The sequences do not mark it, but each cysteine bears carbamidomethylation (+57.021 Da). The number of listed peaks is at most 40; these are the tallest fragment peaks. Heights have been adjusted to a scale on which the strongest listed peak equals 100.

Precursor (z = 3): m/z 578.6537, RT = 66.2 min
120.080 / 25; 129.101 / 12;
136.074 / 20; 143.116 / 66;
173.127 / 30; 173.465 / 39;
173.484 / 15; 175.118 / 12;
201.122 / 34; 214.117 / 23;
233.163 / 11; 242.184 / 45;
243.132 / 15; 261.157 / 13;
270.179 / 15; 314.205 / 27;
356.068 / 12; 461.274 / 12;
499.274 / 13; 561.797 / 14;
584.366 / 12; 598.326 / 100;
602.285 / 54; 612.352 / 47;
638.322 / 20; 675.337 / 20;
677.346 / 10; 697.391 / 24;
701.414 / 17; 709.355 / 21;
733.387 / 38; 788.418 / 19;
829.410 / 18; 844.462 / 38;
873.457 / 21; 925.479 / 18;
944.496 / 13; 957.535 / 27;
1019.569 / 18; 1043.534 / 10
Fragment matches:
- y(1) +R, 175.118
- y(5), 602.285
- y(7) +NI, 829.410
- y(10)(2+) +PPV, 561.797
- b(4), 499.274
- b(5) +I, 612.352
- b(9), 1019.569
- a(5), 584.366
Peptide candidates:
- RGWVIPPVNIPENSR: 90%
Mods: none
Molecular formula: C78H124N24O21
Theoretical neutral mass: 1732.9373 Da
Explained intensity: 19%
Backbone bonds with an ion: 6 of 14
Measured neutral mass: 1732.939 Da
Residues the ladder does not order: R1-V4, P6-V8, P11-S14

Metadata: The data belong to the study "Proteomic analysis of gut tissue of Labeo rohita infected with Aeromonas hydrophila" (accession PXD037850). This sample is of Labeo rohita origin. Sample conditions: material: intestine tissue; treatment: vehicle (PBS injection); time: 48 hours post infection. The protein sample was treated with trypsin for digestion. Fragmentation was carried out by HCD, with Orbitrap Fusion as the instrument.